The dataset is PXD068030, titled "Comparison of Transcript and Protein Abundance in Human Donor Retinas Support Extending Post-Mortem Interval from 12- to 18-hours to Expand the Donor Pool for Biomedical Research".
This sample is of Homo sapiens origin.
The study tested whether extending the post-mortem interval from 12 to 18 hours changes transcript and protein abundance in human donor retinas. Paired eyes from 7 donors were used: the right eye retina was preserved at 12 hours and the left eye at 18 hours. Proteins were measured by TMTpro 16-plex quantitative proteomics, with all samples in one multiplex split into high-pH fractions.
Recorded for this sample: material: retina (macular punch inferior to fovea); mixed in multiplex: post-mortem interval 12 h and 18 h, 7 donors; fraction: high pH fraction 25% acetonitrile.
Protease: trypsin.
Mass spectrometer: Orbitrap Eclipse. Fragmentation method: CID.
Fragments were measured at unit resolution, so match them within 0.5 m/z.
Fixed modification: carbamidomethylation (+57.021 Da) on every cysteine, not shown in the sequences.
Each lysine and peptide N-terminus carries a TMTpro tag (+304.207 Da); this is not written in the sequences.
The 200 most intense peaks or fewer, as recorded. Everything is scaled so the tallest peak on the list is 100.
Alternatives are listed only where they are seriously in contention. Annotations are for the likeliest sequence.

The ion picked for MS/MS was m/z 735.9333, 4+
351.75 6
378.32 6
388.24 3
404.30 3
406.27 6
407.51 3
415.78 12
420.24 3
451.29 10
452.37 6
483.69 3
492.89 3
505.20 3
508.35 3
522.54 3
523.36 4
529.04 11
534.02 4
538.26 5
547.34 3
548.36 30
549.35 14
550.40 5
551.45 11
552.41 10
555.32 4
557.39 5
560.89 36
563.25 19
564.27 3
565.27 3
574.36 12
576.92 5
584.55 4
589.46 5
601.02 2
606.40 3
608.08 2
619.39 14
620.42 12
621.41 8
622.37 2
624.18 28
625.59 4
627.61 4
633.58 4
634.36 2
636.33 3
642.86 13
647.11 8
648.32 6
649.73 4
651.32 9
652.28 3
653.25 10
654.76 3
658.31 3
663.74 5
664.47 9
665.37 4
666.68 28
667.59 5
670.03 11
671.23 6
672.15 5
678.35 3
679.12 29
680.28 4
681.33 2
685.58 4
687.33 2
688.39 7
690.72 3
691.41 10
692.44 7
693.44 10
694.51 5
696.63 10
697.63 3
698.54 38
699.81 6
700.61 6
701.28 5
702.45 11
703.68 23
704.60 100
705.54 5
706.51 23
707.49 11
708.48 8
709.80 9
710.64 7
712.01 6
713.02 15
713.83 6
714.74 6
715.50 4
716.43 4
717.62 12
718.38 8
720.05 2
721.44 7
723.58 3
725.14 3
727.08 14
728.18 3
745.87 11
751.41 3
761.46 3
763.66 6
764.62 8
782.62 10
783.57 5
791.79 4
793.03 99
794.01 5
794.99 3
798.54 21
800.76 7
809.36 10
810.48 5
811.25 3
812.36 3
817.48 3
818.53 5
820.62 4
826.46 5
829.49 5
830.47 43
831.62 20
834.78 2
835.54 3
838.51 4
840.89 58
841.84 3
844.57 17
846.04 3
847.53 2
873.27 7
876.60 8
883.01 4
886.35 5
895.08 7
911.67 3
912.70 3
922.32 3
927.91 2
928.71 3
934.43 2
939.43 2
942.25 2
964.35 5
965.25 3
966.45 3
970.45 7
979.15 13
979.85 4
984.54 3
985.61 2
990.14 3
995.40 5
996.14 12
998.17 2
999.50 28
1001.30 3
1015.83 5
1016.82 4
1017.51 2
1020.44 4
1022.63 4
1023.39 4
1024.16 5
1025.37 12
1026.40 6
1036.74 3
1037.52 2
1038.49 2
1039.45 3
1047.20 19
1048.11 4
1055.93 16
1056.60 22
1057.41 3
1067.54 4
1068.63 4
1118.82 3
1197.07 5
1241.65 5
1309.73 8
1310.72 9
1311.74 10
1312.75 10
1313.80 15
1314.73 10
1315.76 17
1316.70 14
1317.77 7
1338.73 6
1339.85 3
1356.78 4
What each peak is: y1 (451.29) | y2 (548.36) | y4 (706.51) | y10 (1356.78) | y10^2 (679.12) | y13^2 (979.15) | y13^3 (653.25) | y15^2 (1056.60) | y15^3 (704.60) | b1 (406.27) | b3 (574.36) | b4 (702.45) | b5 (830.47) | b7 (984.54) | b10^2 (793.03) | y2+i (549.35) | y4+i (707.49) | b5+i (831.62) | b7+i (985.61)
First choice: TPAQQPGPAKPPTQQVGTPK
Confidence: very high, 99%
Other possibilities: -
Mods: only the fixed ones | Calculated mass: 2939.7014 Da | Bond coverage: 9 of 19 | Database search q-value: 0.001 | Source protein: Protein piccolo (PCLO, Q9Y6V0) | Residues: 400-419 | Organism: Homo sapiens | Measured neutral mass: 2939.704 Da